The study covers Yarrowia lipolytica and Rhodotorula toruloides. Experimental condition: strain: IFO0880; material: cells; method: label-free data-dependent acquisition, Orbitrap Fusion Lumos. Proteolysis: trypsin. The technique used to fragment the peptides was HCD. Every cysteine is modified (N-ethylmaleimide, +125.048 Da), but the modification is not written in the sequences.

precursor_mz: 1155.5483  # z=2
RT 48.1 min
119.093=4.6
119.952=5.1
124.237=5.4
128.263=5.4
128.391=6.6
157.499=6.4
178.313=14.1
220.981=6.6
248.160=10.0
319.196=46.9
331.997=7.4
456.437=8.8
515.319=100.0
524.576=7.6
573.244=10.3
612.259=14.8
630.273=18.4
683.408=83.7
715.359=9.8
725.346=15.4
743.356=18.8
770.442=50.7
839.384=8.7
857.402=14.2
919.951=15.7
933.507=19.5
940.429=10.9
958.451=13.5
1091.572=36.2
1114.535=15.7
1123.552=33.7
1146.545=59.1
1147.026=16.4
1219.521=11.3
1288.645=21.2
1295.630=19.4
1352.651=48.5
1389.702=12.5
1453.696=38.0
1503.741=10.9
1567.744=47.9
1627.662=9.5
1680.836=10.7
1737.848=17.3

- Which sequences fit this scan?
  1) IGEGDTGLNTGGM[Oxidation]GTYSPAPVATK | 0.99

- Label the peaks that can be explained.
  y2 248.160 | y3 319.196 | y5 515.319 | b7-H2O 612.259 | b7 630.273 | y7 683.408 | a8 715.359 | b8-H2O 725.346 | b8 743.356 | y8 770.442 | b9-H2O 839.384 | b9 857.402 | y19++ 919.951 | y9 933.507 | b10-H2O 940.429 | b10 958.451 | y11 1091.572 | prec-CH4SO++ 1123.552 | prec-H2O++ 1146.545 | prec-NH3++ 1147.026 | b13 1219.521 | y14-CH4SO 1288.645 | y13 1295.630 | y14 1352.651 | y15-CH4SO 1389.702 | y15 1453.696 | y16-CH4SO 1503.741 | y16 1567.744 | y17 1680.836 | y18 1737.848

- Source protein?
  RHTO0S08e04764g1_1 (RHTO0S_08e04764g, A0A061B764, Rhodotorula toruloides), residues 230 to 253 (other genes whose proteins hold it: 2).

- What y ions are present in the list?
  y2, y3, y5, y7, y8, y9, y11, y13, y14, y15, y16, y17, y18 and y19.